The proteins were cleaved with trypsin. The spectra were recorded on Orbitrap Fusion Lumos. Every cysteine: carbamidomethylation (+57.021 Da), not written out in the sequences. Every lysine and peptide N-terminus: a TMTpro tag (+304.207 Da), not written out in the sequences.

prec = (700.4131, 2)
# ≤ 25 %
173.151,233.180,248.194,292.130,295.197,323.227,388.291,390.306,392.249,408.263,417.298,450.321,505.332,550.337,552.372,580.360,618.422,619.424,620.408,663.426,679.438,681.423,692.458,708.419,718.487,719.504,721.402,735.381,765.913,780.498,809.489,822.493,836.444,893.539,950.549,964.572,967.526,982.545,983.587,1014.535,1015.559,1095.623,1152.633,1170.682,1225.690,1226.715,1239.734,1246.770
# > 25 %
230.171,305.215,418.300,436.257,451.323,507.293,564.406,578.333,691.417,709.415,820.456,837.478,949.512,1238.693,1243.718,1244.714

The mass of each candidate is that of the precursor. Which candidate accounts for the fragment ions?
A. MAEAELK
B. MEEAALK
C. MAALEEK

Final answer: C, MAALEEK. Looking at matched b and y ions, we get 7 for A, 5 for B and 12 for C.

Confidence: very strong
Ion assignments:
whole tag: 305.215
a1: 408.263
b1: 436.257
y1: 451.323
b2: 507.293
a3: 550.337
b3: 578.333
y2: 580.360
a4: 663.426
b4: 691.417
y3: 709.415
b5: 820.456
y4: 822.493
y5: 893.539
b6: 949.512
y6: 964.572